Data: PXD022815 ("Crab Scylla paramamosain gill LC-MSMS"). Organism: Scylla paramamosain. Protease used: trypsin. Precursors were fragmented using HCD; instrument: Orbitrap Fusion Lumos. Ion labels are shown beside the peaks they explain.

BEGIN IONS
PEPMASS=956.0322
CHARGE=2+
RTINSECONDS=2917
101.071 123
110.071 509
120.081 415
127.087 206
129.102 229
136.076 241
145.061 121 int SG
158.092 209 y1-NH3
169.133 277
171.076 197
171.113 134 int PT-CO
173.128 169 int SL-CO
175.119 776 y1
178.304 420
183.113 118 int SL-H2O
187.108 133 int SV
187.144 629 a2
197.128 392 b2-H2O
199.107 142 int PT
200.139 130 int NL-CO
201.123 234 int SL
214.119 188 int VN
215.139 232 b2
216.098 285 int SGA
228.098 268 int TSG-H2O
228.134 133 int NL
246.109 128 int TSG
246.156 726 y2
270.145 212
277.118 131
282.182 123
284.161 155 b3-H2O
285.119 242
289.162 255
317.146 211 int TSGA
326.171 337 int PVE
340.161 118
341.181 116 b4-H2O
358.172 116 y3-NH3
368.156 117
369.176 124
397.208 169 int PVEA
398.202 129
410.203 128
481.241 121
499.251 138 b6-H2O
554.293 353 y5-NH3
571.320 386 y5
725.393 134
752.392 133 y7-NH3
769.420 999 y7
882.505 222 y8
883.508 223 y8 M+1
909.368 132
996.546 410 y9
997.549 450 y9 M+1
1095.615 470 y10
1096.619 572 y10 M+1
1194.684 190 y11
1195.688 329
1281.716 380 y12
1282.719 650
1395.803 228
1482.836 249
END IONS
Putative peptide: ITSGASLSVVNLPTPVEAR
Confidence: near certain, 99%
Not ruled out: none found
Calculated monoisotopic mass: 1910.0473 Da
Error: +1.3 ppm
Share of listed intensity explained: 65%
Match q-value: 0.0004
From protein: Uncharacterized protein (O3P69_007592, A0AAW0V0L1)
Residues: 933-951
Order not fixed by the main ion series: I1-T2, S3-L7, P13-T14, P15-E17